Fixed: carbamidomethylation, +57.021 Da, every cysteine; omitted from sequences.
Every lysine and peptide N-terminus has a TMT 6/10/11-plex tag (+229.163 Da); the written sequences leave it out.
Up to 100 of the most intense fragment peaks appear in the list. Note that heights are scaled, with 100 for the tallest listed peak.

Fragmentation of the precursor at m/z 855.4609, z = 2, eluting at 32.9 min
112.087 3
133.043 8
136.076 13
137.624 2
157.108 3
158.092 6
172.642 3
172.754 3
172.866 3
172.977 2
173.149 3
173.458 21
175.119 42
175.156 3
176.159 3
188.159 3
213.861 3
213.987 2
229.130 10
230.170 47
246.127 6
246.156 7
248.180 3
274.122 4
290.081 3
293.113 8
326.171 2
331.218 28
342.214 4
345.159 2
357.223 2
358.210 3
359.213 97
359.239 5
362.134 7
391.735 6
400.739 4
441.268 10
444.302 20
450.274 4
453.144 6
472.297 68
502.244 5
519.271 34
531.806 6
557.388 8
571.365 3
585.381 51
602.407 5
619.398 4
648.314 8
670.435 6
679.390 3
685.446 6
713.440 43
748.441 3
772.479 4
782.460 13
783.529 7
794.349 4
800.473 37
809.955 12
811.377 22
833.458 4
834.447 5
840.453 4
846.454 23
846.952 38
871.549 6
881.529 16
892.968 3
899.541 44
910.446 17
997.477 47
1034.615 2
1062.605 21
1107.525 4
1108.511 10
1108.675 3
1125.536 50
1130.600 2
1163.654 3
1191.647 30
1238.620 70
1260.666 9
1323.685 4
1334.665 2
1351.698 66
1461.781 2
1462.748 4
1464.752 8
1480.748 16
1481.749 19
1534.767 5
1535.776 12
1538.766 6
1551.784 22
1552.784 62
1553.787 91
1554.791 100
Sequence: EILQSVYECIAR (0.99)
PTMs: only the fixed ones
Matched intensity: 64%
Bond coverage: 11 of 11
Protein match: Glycerol kinase 2 (GK2, Q14410)
Protein positions: 59-70
Measured neutral mass: 1708.907 Da
Matched peaks: 359.21 is b1+, 1238.62 is y10+, 472.30 is b2+, 585.38 is b3+, 1125.54 is y9+, 230.17 is intact tag, 997.48 is y8+, 899.54 is b6+, 713.44 is b4+, 175.12 is y1+, 846.95 is prec-NH3++, 800.47 is b5+, 519.27 is y4+, 1191.65 is b8+, 331.22 is a1+, 846.45 is prec-H2O++, 811.38 is y6+, 1062.61 is b7+, 444.30 is a2+, 910.45 is y7+, 881.53 is b6-H2O+, 782.46 is b5-H2O+, 136.08 is Imm-Y, 1108.51 is y9-NH3+, 229.13 is y2-NH3+, 1464.75 is b10+, 648.31 is y5+, 133.04 is Imm-C(cam), 293.11 is int YE, 557.39 is a3+, 246.16 is y2+, 685.45 is a4+, 453.14 is int YEC, 871.55 is a6+, 246.13 is int CI-CO, 158.09 is y1-NH3+, 359.24 is y3+, 502.24 is y4-NH3+, 342.21 is y3-NH3+, 274.12 is int CI, 1107.53 is y9-H2O+, 772.48 is a5+, 794.35 is y6-NH3+, 112.09 is Imm-R-NH3, 290.08 is int EC, 1163.65 is a8+, 157.11 is y1-H2O+, 1034.62 is a7+, 345.16 is int CIA

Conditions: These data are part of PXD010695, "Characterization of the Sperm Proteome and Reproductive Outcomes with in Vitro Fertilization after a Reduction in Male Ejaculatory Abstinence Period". Species of origin: Homo sapiens. Experimental condition: material: sperm from semen; clinical group: normal. Enzymatic digestion was performed using trypsin. MS instrument: Orbitrap Fusion | fragmentation: HCD.